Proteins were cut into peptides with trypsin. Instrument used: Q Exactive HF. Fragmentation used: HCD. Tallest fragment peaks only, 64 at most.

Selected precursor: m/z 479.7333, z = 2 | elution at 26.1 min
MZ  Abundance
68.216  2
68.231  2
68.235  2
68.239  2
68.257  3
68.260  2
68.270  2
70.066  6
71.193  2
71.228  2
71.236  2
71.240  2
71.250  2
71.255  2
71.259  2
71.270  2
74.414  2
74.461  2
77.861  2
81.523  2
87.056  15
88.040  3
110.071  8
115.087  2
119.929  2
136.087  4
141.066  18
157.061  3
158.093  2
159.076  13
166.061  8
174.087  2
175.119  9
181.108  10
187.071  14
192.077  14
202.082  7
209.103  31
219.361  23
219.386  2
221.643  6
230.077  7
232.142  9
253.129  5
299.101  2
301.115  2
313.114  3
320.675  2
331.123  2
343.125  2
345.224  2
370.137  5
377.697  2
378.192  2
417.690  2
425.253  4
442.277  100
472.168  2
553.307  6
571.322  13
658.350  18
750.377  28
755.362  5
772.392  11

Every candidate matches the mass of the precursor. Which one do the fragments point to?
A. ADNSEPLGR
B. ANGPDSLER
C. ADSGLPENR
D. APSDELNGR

The answer is A. Looking at matched b and y ions, we get 10 for A, 1 for B, 4 for C and 2 for D.

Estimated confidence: very high, 99%
Ion assignments:
ion	m/z
y_4	442.277
y_6	658.350
N immonium	87.056
b_2	187.071
y_5	571.322
a_2	159.076
y_7	772.392
y_2	232.142
y_1	175.119
NS internal	202.082
DN internal	230.077
y_5-H2O	553.307
P immonium	70.066
y_4^2+	221.643
b_4-H2O	370.137
y_7-NH3	755.362
y_4-NH3	425.253
NSE-H2O internal	313.114
D immonium	88.040
NS-CO internal	174.087
b_3	301.115
y_3	345.224
NSE internal	331.123
y_1-NH3	158.093
y_7-NH3^2+	378.192
y_6-H2O^2+	320.675
y_7-H2O^2+	377.697